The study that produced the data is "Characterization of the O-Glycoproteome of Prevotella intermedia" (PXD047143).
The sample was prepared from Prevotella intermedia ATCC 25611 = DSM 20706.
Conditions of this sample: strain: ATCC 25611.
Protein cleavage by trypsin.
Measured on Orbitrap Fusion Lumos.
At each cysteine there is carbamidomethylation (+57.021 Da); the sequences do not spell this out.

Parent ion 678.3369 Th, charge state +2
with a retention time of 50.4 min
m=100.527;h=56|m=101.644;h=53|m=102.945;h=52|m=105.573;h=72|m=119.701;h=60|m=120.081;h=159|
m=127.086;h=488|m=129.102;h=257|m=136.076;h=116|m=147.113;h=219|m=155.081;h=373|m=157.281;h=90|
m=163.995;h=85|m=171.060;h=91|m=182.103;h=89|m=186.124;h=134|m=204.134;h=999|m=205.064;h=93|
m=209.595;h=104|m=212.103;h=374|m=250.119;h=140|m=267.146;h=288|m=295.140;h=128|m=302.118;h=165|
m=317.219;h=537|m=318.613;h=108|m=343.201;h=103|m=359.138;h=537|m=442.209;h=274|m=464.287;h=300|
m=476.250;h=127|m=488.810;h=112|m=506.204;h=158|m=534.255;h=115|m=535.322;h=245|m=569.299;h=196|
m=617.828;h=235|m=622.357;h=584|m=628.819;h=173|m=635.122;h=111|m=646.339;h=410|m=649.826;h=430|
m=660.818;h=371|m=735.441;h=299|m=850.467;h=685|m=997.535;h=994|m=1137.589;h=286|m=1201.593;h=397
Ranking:
1. GPGM[+15.9949]FDISAFLGK, 99%
Modified residues: oxidation on M4
Calculated mass: 1354.6591 Da
Intensity explained: 78%
Bonds covered: 12 of 12
Measured neutral mass: 1354.659 Da
Order taken from the database: none
Marked peaks: 204.134 y2 | 997.535 y9 | 850.467 y8 | 622.357 y6 | 359.138 b4 | 317.219 y3 | 127.086 a2 | 649.826 y12++ | 646.339 parent-CH4SO++ | 1201.593 y11 | 212.103 b3 | 155.081 b2 | 464.287 y4 | 735.441 y7 | 1137.589 y11-CH4SO | 442.209 b5-CH4SO | 129.102 y1-H2O | 535.322 y5 | 617.828 y12-CH4SO++ | 147.113 y1 | 302.118 internal PGM[+15.9949] | 120.081 immonium F | 506.204 b5 | 186.124 y2-H2O | 295.140 b4-CH4SO | 205.064 internal GM[+15.9949]